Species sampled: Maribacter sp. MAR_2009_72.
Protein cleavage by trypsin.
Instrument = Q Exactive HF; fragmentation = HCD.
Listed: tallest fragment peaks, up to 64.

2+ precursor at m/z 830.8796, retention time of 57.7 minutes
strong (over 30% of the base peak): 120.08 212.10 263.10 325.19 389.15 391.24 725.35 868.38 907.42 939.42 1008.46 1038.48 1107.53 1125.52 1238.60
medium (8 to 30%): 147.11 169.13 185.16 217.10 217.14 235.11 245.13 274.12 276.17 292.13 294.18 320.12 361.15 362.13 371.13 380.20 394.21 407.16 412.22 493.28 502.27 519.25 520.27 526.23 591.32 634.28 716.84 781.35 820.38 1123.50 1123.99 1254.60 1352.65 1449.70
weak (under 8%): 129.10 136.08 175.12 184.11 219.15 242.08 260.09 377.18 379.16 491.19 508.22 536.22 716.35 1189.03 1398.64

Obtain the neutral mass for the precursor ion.
Neutral mass = 2 × (m/z − 1.00728) = 1659.745 Da.

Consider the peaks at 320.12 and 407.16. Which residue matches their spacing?
The gap is 87.04, which matches serine (S), residue mass 87.03.

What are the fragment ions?
1008.46 is y9+, 391.24 is y3+, 120.08 is F immonium, 1107.53 is y10+, 907.42 is y8+, 389.15 is b4-H2O+, 263.10 is b2+, 1254.60 is y11+, 235.11 is a2+, 407.16 is b4+, 320.12 is b3+, 591.32 is y5+, 147.11 is y1+, 820.38 is y7+, 294.18 is y2+, 502.27 is y4-H2O+, 520.27 is y4+, 292.13 is a3+, 260.09 is internal-DGS, 1398.64 is y13+, 536.22 is b5-H2O+, 379.16 is a4+, 129.10 is y1-H2O+, 242.08 is internal-DGS-H2O

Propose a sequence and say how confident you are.
  FDGSFVTSNDAEPFK [99%]
Probably mixed in: VIPNLSVASFDNETR/2 at m/z 831.43, with 175.12 is y1+, 276.17 is y2+, 519.25 is y4+, 634.28 is y5+, 781.35 is y6+, 868.38 is y7+, 939.42 is y8+, 1038.48 is y9+, 1125.52 is y10+, 1238.60 is y11+, 1352.65 is y12+, 1449.70 is y13+